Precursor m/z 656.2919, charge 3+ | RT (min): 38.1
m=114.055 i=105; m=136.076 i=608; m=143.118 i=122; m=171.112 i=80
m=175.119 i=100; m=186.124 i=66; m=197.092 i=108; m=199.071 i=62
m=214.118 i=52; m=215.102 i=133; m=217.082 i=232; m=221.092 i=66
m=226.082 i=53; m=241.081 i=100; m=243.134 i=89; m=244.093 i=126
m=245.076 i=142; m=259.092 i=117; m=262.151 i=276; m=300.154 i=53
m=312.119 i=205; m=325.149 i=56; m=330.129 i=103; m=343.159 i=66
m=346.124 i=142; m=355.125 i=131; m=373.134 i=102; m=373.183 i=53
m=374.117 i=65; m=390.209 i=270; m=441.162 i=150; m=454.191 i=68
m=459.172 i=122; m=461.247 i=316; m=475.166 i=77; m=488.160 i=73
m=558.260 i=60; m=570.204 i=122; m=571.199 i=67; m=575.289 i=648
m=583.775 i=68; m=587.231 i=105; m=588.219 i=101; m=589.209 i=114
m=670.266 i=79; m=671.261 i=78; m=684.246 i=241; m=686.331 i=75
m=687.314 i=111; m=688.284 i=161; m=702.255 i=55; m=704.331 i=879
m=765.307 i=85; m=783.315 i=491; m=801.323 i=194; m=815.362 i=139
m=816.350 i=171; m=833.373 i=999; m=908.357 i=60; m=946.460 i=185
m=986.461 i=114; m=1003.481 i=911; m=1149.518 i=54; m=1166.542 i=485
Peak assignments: 114.055: b1+; 136.076: immonium Y; 143.118: int(GL-CO); 171.112: int(GL); 175.119: y1+; 186.124: int(NV-CO); 197.092: b2-H2O+; 199.071: int(TD-H2O); 214.118: int(NV); 215.102: b2+; 217.082: int(TD); 221.092: int(YG); 226.082: int(EN-H2O); 241.081: int(EE-H2O); 243.134: int(LE); 244.093: int(EN); 245.076: int(DE); 259.092: int(EE); 262.151: y2+; 300.154: int(GLE); 312.119: b3-H2O+; 325.149: int(ENV-H2O); 330.129: b3+; 343.159: int(ENV); 346.124: int(TDE); 355.125: int(EEN-H2O); 373.134: int(EEN); 373.183: y3-NH3+; 374.117: int(DEE); 390.209: y3+; 441.162: b4-H2O+; 459.172: b4+; 461.247: y4+; 475.166: int(TDEE); 488.160: int(DEEN); 558.260: y5-NH3+; 570.204: b5-H2O+; 575.289: y5+; 583.775: y10++; 588.219: b5+; 684.246: b6-H2O+; 702.255: b6+; 704.331: y6+; 783.315: b7-H2O+; 801.323: b7+; 815.362: y7-H2O+; 816.350: y7-NH3+; 833.373: y7+; 946.460: y8+; 986.461: y9-NH3+; 1003.481: y9+; 1149.518: y10-NH3+; 1166.542: y10+
Possible peptides:
1. (ac)-ATDEENVYGLEENAQSR | confident
Error: -0.7 ppm; Intensity explained: 91%; Bonds covered: 16 of 16; Source protein: GTPase IMAP family member 1 (GIMAP1, Q8WWP7); Neutral mass: 1965.854 Da; Order taken from the database: none

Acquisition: The analysed material came from Homo sapiens. MS2 fragmentation method: HCD.